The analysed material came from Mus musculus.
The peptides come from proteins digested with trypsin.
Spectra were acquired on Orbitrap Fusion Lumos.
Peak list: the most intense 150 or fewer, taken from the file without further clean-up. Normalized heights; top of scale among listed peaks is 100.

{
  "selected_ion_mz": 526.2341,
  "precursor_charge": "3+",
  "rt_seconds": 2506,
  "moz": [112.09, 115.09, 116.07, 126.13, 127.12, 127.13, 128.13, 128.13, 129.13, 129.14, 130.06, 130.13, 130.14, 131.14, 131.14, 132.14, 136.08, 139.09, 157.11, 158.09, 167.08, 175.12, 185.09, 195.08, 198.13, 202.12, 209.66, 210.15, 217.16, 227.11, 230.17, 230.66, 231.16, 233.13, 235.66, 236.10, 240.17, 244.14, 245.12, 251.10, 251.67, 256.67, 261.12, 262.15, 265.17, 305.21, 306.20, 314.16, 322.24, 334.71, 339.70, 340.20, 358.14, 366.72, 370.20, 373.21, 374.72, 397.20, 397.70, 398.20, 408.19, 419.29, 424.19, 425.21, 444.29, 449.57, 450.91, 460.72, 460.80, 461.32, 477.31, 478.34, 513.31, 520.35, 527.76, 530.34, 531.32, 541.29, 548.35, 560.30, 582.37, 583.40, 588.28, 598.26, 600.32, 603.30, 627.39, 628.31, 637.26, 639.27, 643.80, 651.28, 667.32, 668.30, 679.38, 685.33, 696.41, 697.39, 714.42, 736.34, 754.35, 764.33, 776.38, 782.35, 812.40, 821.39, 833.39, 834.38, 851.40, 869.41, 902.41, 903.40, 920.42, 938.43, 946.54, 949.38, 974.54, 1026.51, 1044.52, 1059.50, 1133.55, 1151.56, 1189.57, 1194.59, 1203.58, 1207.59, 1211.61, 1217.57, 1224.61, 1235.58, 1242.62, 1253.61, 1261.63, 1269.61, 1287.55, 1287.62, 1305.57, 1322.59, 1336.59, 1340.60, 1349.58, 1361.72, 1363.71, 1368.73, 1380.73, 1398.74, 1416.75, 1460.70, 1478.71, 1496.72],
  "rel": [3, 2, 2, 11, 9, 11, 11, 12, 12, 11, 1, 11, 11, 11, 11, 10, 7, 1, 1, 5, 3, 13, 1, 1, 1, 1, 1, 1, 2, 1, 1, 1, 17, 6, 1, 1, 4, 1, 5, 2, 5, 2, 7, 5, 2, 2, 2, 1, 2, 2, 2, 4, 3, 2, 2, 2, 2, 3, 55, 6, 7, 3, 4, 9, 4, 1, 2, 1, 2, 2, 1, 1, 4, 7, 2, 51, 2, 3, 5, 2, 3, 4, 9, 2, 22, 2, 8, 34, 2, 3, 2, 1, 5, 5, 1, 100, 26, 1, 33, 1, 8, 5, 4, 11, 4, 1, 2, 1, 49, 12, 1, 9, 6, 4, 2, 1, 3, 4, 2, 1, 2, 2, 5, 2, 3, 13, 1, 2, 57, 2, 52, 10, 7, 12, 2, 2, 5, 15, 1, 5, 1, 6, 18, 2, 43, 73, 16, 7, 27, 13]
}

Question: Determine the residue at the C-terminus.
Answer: Arginine (R).

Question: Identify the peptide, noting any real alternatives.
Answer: (tmtpro)-RS(ph)PS(ph)PYYSR
Certainty: 99%

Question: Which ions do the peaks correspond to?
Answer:
  112.09 imm R-NH3
  126.13 reporter ion
  127.12 reporter ion
  127.13 reporter ion
  128.13 reporter ion
  128.13 reporter ion
  129.13 reporter ion
  129.14 reporter ion
  130.13 reporter ion
  130.14 reporter ion
  131.14 reporter ion
  131.14 reporter ion
  132.14 reporter ion
  136.08 imm Y
  157.11 y1-H2O
  158.09 y1-NH3
  175.12 y1
  231.16 b1²⁺
  244.14 y2-H2O
  245.12 y2-NH3
  262.15 y2
  305.21 whole tag
  397.70 b4-H3PO4²⁺
  398.20 b4-H3PO4²⁺ isotope
  408.19 y3-NH3
  424.19 internal-PYY
  425.21 y3
  461.32 b1
  530.34 b2-H3PO4
  588.28 y4
  600.32 a2
  627.39 b3-H3PO4
  628.31 b2
  667.32 y5-H2O
  668.30 y5-NH3
  685.33 y5
  754.35 y6-H3PO4
  851.40 y7-H3PO4
  949.38 y7
  1217.57 b7-H3PO4

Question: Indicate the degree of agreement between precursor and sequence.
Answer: The theoretical m/z is 526.2342, which gives an error of -0.2 ppm.

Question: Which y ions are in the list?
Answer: y1, y2, y3, y4, y5 and y7.